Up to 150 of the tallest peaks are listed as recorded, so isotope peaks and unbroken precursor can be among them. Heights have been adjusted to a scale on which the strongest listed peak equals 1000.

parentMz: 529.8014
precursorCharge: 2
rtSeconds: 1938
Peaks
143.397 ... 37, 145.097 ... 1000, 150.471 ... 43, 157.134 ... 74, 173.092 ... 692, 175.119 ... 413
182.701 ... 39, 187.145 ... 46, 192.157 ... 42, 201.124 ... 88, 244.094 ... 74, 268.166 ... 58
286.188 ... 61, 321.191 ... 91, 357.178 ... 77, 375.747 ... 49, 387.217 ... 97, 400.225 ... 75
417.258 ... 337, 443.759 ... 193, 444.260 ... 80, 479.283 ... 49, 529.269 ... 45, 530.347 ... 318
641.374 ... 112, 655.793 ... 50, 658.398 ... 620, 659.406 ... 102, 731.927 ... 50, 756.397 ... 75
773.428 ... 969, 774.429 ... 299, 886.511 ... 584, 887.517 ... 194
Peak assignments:
ion	m/z
a2	145.097
b2	173.092
y1	175.119
int(DQ)	244.094
b3-H2O	268.166
y2-NH3	286.188
y5-NH3 2+	321.191
int(LDQ)	357.178
y6 2+	387.217
y3-NH3	400.225
y3	417.258
y7 2+	443.759
y7 2+ iso1	444.260
y8 2+	479.283
y5-NH3	641.374
y5	658.398
y5 iso1	659.406
b7	756.397
y6	773.428
y6 iso1	774.429
y7	886.511
y7 iso1	887.517
Matches:
1. TALDQINKR 99%
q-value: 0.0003
Taxon: Equus caballus
Order taken from the database: Q5-I6

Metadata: The analysed material came from Equus caballus. The proteins had been digested by trypsin. Fragmentation = HCD.